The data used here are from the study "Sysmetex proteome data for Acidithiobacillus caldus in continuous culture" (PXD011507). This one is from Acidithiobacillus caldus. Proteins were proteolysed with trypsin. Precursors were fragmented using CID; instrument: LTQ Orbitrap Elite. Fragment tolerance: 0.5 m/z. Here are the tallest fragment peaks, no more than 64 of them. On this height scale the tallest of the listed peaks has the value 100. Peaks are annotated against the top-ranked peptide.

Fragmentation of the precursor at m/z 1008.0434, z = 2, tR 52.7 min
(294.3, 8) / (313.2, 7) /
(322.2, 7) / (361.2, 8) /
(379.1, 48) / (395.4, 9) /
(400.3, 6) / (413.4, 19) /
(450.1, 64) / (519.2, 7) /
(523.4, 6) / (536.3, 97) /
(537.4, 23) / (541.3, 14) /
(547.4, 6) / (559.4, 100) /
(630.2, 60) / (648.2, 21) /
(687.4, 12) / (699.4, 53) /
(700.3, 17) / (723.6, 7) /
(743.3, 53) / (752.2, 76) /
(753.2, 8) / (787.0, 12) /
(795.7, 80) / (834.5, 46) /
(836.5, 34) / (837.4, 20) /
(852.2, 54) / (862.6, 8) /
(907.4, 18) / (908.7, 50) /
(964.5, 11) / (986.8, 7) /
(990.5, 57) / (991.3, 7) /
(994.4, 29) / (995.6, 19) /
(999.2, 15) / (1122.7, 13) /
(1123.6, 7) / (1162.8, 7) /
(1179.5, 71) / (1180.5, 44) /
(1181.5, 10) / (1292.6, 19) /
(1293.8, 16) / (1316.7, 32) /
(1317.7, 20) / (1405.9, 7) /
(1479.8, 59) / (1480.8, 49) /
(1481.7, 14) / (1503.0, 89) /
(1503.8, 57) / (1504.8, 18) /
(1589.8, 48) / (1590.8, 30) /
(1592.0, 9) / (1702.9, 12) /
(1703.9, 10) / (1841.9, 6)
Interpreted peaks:
- y4, 536.3
- y5, 699.4
- y7, 907.4
- y8, 994.4
- y9, 1122.7
- y10, 1179.5
- y11, 1292.6
- y12, 1405.9
- y13, 1503.0
- y13^2+, 752.2
- y14, 1589.8
- y14^2+, 795.7
- y15, 1702.9
- y15^2+, 852.2
- y16^2+, 908.7
- b3, 313.2
- b7, 723.6
- b13, 1316.7
- b14, 1479.8
- y4-NH3, 519.2
- b12-NH3, 1162.8
- y6 or b8, 836.5
- precursor-H2O^2+, 999.2
- y4 iso1, 537.4
- y5 iso1, 700.3
- y9 iso1, 1123.6
- y10 iso1, 1180.5
- y11 iso1, 1293.8
- b13 iso1, 1317.7
- b14 iso1, 1480.8
- y13 iso1, 1503.8
- y14 iso1, 1590.8
- y15 iso1, 1703.9
Proposed peptide: AQIISPLLGQSAHYPTYR
Est. probability: 0.99
Modifications: none | Formula: C92H143N25O26 | Error: +4.3 ppm | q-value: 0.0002 | Neutral mass: 2014.072 Da